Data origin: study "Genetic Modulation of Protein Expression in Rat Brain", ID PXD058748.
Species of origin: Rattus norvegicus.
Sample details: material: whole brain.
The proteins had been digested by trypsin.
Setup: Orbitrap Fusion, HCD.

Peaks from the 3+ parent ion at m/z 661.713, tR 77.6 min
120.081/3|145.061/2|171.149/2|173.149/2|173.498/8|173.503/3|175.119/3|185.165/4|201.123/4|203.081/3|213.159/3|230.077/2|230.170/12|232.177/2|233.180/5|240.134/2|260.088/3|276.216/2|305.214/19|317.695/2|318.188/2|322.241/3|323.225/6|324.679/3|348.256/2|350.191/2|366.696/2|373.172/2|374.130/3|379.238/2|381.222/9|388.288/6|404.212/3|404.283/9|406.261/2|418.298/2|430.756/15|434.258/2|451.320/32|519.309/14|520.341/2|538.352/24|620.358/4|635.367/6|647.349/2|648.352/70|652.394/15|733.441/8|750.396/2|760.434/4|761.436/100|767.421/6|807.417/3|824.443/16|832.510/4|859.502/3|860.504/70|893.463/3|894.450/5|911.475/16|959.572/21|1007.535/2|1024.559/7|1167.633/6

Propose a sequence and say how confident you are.
(+304.21)-VDEIVVLSGDNSK(+304.21)
Certainty: 99%

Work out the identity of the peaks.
{"451.320": "y1+", "538.352": "y2+", "652.394": "y3+", "767.421": "y4+", "824.443": "y5+", "911.475": "y6+", "1024.559": "y7+", "404.283": "b1+", "519.309": "b2+", "648.352": "b3+", "761.436": "b4+", "860.504": "b5+", "959.572": "b6+", "520.341": "y2-H2O+", "635.367": "y3-NH3+", "317.695": "y3-H2O++", "318.188": "y3-NH3++", "750.396": "y4-NH3+", "807.417": "y5-NH3+", "404.212": "y5-NH3++", "893.463": "y6-H2O+", "894.450": "y6-NH3+", "1007.535": "y7-NH3+", "620.358": "a3+", "733.441": "a4+", "832.510": "a5+", "145.061": "internal-SG", "185.165": "internal-IV-CO", "201.123": "internal-LS", "213.159": "internal-IV", "230.077": "internal-DN", "260.088": "internal-SGD", "373.172": "internal-LSGD", "374.130": "internal-SGDN", "305.214": "tag ion"}

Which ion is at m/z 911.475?
The ion y6+ gives the peak at m/z 911.475; it corresponds to the last 6 residues (SGDNSK), charge 1+.